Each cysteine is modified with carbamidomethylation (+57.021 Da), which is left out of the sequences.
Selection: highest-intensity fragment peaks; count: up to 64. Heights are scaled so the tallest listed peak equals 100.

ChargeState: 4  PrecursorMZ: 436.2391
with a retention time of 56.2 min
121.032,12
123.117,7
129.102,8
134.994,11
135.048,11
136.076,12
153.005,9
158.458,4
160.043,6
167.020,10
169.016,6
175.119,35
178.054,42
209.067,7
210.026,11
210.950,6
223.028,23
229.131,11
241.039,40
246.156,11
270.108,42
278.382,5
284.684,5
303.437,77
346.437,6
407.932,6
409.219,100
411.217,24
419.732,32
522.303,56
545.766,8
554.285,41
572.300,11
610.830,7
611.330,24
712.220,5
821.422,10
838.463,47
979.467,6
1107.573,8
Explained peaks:
- 409.22: y3
- 522.30: y4
- 838.46: b7
- 270.11: int PGD
- 554.29: b10++
- 175.12: y1
- 419.73: b7++
- 611.33: b5
- 411.22: b7-NH3++
- 136.08: Imm-Y
- 229.13: y2-NH3
- 246.16: y2
- 821.42: b7-NH3
- 1107.57: b10
- 545.77: b10-NH3++
- 610.83: b11++
Peptide: KNRPDLNPGDLLYAR
Posterior probability: 99%
Could also be: none
Calculated mass: 1740.9271 Da; Precursor mass error: +0.1 ppm; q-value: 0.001; From protein: Exosome complex component RRP40 (Dvir\GJ22758, B4LVK2); Residues the ladder does not order: K1-D5, L6-N7, P8-D10

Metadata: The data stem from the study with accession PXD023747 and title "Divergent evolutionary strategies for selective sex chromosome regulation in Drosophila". The biological material was derived from Drosophila virilis. The study asks how the dosage compensation complex selects X-chromosome binding sites in Drosophila virilis compared with D. melanogaster. FLAG-tagged virilis MSL2 was affinity-purified and its interacting proteins identified by label-free mass spectrometry against FLAG-only control pull-downs, with 4 biological replicates each. Conditions of this sample: treatment: FLAG-only control pull-down; extract: anti-FLAG affinity purification, on-bead tryptic digest. For digestion, trypsin was used. Which instrument and fragmentation? Q Exactive HF and HCD.